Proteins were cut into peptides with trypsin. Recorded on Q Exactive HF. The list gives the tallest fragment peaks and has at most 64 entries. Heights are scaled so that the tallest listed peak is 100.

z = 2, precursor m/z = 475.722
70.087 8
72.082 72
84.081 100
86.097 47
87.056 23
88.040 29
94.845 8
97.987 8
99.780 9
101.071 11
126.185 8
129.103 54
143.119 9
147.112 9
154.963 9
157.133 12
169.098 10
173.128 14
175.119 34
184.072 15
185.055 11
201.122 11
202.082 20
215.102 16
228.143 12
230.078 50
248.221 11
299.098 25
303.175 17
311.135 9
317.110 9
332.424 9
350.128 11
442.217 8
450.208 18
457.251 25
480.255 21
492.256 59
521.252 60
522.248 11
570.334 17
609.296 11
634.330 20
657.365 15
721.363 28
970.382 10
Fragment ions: {"L/I immonium": 86.097, "a1": 87.056, "D immonium": 88.040, "Q immonium": 101.071, "y1": 175.119, "a2": 202.082, "b2": 230.078, "b3-H2O": 299.098, "y2": 303.175, "b3": 317.110, "y3": 450.208, "y4-CH4SO": 457.251, "y4": 521.252, "y5-CH4SO": 570.334, "y5": 634.330, "y6-CH4SO": 657.365, "y6": 721.363}
What it could be:
* NDSLAM[+15.9949]QR - 0.99
Modifications: oxidation on M6
Formula: C36H63N13O15S
Matched intensity: 45%
Cleavages seen: 6 of 7
Measured neutral mass: 949.429 Da
Order not fixed by the main ion series: N1-D2